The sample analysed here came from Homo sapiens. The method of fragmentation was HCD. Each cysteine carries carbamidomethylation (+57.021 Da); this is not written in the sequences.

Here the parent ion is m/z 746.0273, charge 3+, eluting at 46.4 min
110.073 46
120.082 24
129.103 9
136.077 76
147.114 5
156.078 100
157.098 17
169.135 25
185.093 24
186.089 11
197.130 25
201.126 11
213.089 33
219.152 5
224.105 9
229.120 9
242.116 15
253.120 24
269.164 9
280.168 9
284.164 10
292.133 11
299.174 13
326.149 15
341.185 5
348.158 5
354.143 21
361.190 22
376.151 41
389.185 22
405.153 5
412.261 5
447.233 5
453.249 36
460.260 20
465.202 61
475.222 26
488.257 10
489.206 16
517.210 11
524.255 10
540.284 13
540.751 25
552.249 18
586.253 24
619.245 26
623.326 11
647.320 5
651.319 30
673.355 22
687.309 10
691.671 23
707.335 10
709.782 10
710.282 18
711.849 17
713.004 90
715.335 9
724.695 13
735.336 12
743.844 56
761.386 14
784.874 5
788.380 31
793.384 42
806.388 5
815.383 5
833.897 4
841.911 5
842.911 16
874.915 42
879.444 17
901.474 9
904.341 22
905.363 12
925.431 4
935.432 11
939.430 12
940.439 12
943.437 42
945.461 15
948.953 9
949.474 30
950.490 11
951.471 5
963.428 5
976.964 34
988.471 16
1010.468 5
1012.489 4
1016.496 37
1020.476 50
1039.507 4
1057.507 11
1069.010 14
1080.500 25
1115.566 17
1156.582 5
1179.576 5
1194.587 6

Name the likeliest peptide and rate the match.
VPSGFYVGSYVHGAM[Oxidation]QSPSLH (99%)

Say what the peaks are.
156.078 = y1+; 269.164 = y2+; 453.249 = y4+; 540.284 = y5+; 815.383 = y7+; 943.437 = y9+; 1080.500 = y10+; 540.751 = y10++; 1179.576 = y11+; 715.335 = y13++; 743.844 = y14++; 793.384 = y15++; 874.915 = y16++; 976.964 = y18++; 1020.476 = y19++; 1069.010 = y20++; 713.004 = y20+++; 197.130 = b2+; 284.164 = b3+; 341.185 = b4+; 488.257 = b5+; 651.319 = b6+; 1057.507 = b10+; 1156.582 = b11+; 647.320 = b12++; 784.874 = b15++; 879.444 = y9-CH4SO+; 925.431 = y9-H2O+; 1016.496 = y10-CH4SO+; 1115.566 = y11-CH4SO+; 711.849 = y14-CH4SO++; 735.336 = y14-NH3++; 761.386 = y15-CH4SO++; 842.911 = y16-CH4SO++; 939.430 = y17-H2O++; 1039.507 = b10-H2O+; 169.135 = a2+; 460.260 = a5+; 623.326 = a6+; 724.695 = precursor-CH4SO+++; 129.103 = int. VG-CO; 157.098 = int. VG; 185.093 = int. PS; 201.126 = int. SL; 224.105 = int. PSG-H2O; 242.116 = int. PSG; 292.133 = int. SGF; 389.185 = int. PSGF; 552.249 = int. PSGFY; 110.073 = Imm-H; 120.082 = Imm-F; 136.077 = Imm-Y